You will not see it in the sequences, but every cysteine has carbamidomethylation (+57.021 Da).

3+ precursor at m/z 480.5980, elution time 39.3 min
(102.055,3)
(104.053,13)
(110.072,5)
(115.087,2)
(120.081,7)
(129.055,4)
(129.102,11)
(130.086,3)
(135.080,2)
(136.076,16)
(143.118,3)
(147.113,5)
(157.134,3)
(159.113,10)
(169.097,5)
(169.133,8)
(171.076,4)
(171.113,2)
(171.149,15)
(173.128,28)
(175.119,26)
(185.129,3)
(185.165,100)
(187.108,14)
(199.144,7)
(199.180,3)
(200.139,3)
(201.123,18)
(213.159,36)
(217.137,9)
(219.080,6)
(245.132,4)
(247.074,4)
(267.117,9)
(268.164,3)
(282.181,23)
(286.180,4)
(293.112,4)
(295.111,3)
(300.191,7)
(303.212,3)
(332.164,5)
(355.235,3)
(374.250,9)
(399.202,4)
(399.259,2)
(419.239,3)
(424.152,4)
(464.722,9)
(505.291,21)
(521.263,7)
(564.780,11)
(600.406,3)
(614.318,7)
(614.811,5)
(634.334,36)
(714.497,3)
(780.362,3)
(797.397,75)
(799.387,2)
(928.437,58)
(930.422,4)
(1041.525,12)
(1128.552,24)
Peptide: IVVSLMYEMAKR - very strong
Mods: none
Chemical formula: C64H110N16O17S2
Calculated monoisotopic mass: 1438.7676 Da
Precursor mass error: +3.2 ppm
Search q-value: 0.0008
Assigned peaks: 102.055 -> imm E | 104.053 -> imm M | 136.076 -> imm Y | 159.113 -> int. VS-CO | 169.097 -> int. VS-H2O | 171.149 -> int. VV-CO | 173.128 -> int. SL-CO | 175.119 -> y1 | 185.165 -> a2 | 187.108 -> int. VS | 199.144 -> int. VV | 200.139 -> int. AK | 201.123 -> int. SL | 213.159 -> b2 | 217.137 -> int. LM-CO | 245.132 -> int. LM | 267.117 -> int. MY-CO | 282.181 -> int. VSL-H2O | 293.112 -> int. YE | 295.111 -> int. MY | 300.191 -> int. VSL | 303.212 -> y2 | 332.164 -> int. SLM | 374.250 -> y3 | 399.202 -> y6++ | 399.259 -> b4 | 424.152 -> int. MYE | 464.722 -> y7++ | 505.291 -> y4 | 521.263 -> y8++ | 564.780 -> y9++ | 614.318 -> y10++ | 634.334 -> y5 | 797.397 -> y6 | 928.437 -> y7 | 1041.525 -> y8 | 1128.552 -> y9

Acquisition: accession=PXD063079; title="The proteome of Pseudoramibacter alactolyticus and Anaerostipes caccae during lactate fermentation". The study covers Anaerostipes caccae and Pseudoramibacter alactolyticus. Sample conditions: material: cells; time: mid-exponential phase. Digestion of the proteins employed trypsin. These are HCD spectra acquired on Q Exactive.